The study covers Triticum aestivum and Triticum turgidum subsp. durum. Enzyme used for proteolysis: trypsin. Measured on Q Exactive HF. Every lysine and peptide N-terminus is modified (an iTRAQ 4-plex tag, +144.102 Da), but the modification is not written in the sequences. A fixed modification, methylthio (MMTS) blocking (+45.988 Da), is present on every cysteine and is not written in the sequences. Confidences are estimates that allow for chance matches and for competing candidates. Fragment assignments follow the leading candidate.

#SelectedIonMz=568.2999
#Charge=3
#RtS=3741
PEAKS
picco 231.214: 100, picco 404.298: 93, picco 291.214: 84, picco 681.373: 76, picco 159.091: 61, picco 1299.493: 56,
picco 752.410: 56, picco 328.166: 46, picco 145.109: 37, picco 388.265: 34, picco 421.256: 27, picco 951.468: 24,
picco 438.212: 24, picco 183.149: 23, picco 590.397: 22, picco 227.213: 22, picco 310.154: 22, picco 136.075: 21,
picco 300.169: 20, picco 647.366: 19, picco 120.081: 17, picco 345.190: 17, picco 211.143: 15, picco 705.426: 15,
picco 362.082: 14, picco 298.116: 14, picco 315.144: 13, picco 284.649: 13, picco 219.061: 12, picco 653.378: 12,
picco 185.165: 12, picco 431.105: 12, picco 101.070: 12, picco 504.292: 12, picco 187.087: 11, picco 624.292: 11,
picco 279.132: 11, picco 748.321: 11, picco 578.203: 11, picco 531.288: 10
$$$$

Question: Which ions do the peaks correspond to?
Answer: 136.08: Y immonium, 145.11: cleaved tag, 291.21: y1, 362.08: internal PCD, 404.30: y2, 421.26: b2, 504.29: b3-CH4SO, 590.40: y4, 653.38: a4, 681.37: b4, 705.43: y5, 752.41: b5, 951.47: y7

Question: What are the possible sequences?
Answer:
#1 LYM(+15.99)LAPCDSVIK	99%

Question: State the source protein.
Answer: Bifunctional inhibitor/plant lipid transfer protein/seed storage helical domain-containing protein (TRITD_2Av1G280980, A0A9R1P7K8, Triticum turgidum), residues 32 to 43.